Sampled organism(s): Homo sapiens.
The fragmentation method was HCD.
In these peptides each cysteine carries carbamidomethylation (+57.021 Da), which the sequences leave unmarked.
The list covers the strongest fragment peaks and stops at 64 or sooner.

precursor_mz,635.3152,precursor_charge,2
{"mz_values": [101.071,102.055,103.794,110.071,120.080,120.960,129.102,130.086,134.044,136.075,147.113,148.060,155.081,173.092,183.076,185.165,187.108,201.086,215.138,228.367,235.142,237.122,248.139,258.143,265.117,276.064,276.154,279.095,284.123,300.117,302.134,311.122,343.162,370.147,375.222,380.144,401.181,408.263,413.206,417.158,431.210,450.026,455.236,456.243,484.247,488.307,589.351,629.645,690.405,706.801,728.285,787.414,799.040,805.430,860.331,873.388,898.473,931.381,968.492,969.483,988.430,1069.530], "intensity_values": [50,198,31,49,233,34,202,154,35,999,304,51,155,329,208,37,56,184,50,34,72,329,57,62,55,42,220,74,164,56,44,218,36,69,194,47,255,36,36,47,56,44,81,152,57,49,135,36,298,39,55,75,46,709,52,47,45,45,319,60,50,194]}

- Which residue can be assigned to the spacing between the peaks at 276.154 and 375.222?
  The gap equals 99.068 and corresponds to valine (V), which has a residue mass of 99.068.

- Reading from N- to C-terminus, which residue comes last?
  Lysine, written K.

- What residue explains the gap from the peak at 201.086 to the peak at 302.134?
  Peak-to-peak difference 101.048; matches threonine (T), residue mass 101.048.

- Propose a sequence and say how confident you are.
  EATYDTTLVEK (0.99)

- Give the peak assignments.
  102.055 = a1 | 129.102 = y1-H2O | 130.086 = y1-NH3 | 136.075 = imm Y | 147.113 = y1 | 173.092 = a2 | 183.076 = b2-H2O | 201.086 = b2 | 215.138 = internal-TL | 237.122 = internal-TY-CO | 258.143 = y2-H2O | 265.117 = internal-TY | 276.154 = y2 | 279.095 = internal-YD | 284.123 = b3-H2O | 302.134 = b3 | 375.222 = y3 | 380.144 = internal-TYD | 431.210 = internal-DTTL | 488.307 = y4 | 589.351 = y5 | 690.405 = y6 | 787.414 = y7-H2O | 805.430 = y7 | 968.492 = y8 | 1069.530 = y9

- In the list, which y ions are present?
  y1, y2, y3, y4, y5, y6, y7, y8 and y9.

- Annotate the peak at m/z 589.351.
  At m/z 589.351 the ion is y5, which denotes the last 5 residues (TLVEK), charge 1+.

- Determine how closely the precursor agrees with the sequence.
  Calculated m/z 635.3141 implies an error of +1.8 ppm.